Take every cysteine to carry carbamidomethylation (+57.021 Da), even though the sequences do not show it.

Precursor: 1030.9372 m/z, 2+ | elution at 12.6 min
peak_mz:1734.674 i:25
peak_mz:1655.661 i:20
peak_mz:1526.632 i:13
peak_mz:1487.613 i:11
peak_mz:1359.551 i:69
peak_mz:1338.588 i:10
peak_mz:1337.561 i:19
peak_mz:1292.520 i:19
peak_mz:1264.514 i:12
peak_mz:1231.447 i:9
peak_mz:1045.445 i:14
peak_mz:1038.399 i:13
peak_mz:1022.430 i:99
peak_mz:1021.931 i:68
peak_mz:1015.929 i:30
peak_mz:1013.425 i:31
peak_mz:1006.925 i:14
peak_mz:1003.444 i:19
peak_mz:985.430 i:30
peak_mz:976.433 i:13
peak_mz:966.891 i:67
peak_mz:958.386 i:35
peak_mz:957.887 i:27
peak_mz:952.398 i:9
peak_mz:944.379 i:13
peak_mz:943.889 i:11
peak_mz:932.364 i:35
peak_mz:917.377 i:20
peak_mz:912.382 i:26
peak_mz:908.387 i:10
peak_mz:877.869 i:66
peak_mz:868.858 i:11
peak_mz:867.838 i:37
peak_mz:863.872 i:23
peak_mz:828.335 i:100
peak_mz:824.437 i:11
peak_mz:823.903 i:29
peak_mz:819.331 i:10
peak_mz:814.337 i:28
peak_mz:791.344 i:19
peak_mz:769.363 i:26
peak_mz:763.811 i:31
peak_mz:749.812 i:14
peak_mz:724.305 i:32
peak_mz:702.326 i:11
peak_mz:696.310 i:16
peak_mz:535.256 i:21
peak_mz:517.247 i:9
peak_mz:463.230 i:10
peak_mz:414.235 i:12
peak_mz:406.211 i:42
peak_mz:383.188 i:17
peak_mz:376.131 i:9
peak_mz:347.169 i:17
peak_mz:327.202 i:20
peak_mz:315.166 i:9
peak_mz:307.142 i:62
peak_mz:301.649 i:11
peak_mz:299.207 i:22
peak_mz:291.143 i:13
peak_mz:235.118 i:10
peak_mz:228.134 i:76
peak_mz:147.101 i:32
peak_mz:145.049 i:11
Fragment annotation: none made
Sequence: no confident match

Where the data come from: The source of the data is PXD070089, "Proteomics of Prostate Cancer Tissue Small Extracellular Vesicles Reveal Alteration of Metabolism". Sample organism: Mus musculus. Recorded for this sample: material: prostate tissue small extracellular vesicles; extract: ultracentrifugation with iodixanol density cushion. Digest: trypsin. The mass spectrometer used was Q Exactive HF, with HCD as the fragmentation method.